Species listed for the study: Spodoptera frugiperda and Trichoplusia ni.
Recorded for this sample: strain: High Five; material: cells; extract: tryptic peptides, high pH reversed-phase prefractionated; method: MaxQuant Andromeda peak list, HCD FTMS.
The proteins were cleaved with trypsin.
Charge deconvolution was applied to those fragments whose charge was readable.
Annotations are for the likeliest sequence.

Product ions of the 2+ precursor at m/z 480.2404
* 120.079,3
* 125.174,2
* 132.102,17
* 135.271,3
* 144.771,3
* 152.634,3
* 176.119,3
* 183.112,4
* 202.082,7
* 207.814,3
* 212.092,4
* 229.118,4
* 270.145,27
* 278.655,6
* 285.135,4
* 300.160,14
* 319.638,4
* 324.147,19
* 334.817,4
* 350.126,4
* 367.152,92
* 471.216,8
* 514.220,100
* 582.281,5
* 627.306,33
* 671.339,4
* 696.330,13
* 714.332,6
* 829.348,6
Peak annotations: 120.08 imm F; 132.10 y(1); 202.08 int SN; 229.12 y(2)-NH3; 285.14 int HF; 367.15 b(2); 514.22 b(3); 627.31 b(4); 696.33 b(5)-H2O; 714.33 b(5)
Proposed sequence: (carb)-WHFISNL
How sure: 90%
Modified residues: carbamylation on the N-terminus; Chemical formula: C46H62N12O11; Monoisotopic mass: 958.4661 Da; Precursor error: +0.2 ppm; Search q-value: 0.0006; Protein: Inorganic pyrophosphatase (LOC113500459, A0A7E5W8Q6); Species: Trichoplusia ni